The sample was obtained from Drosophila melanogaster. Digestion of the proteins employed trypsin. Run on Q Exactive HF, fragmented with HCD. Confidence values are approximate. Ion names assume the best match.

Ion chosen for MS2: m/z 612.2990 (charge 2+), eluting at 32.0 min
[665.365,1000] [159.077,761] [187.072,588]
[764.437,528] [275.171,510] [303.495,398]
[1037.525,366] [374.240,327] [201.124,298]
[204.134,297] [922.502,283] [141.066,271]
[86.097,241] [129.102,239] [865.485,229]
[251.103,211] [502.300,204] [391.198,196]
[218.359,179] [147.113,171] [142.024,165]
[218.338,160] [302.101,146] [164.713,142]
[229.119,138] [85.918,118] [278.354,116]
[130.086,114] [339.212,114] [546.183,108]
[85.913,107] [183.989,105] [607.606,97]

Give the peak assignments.
ion	m/z
y1	147.11
y2	204.13
y3	275.17
y4	374.24
y5	502.30
y6	665.37
y7	764.44
y8	865.49
y9	922.50
y10	1037.53
b2	187.07
b3	302.10
y1-H2O	129.10
y1-NH3	130.09
a2	159.08
internal TV	201.12
internal VYQ	391.20

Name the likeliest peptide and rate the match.
* GEDGTVYQVAGK 0.99